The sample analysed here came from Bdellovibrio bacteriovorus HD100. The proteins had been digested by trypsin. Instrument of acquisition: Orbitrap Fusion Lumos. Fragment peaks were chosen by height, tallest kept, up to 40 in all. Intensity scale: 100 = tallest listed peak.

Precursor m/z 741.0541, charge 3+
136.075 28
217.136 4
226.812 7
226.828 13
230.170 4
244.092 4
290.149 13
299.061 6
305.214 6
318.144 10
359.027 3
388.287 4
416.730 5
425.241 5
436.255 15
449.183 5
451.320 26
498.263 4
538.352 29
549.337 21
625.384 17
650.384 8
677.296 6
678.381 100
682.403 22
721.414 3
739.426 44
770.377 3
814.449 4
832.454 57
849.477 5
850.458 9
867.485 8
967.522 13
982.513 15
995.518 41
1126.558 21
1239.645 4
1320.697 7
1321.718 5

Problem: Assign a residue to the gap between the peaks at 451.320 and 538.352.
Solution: The residue mass of serine (S) is 87.032, which matches the gap of 87.032.

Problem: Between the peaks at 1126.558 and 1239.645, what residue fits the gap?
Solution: That is a gap of 113.087, so it matches leucine or isoleucine (L/I) (residue mass 113.084).

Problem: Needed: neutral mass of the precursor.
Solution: First m/z − 1.00728, then × 3: 2220.140 Da.

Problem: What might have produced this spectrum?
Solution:
1) (tmtpro)-MLEPGYMIDQGGSSK(tmtpro), probability 99%

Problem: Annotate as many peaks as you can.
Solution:
* 451.320 = y1
* 538.352 = y2
* 625.384 = y3
* 682.403 = y4
* 739.426 = y5
* 867.485 = y6
* 982.513 = y7
* 436.255 = b1
* 549.337 = b2
* 678.381 = b3
* 832.454 = b5
* 995.518 = b6
* 1126.558 = b7
* 1239.645 = b8
* 721.414 = y5-H2O
* 849.477 = y6-H2O
* 850.458 = y6-NH3
* 425.241 = y6-H2O++
* 814.449 = b5-H2O
* 650.384 = a3
* 967.522 = a6
* 244.092 = int DQ
* 318.144 = int PGY
* 449.183 = int PGYM
* 677.296 = int PGYMID
* 136.075 = immonium Y
* 305.214 = whole tag

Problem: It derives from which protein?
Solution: Acriflavin resistance protein (acrD, Q6MP63), residues 844 to 858.

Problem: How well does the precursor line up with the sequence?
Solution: By calculation the m/z is 741.0545, which means an error of -0.5 ppm.

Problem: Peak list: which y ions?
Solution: y1, y2, y3, y4, y5, y6 and y7.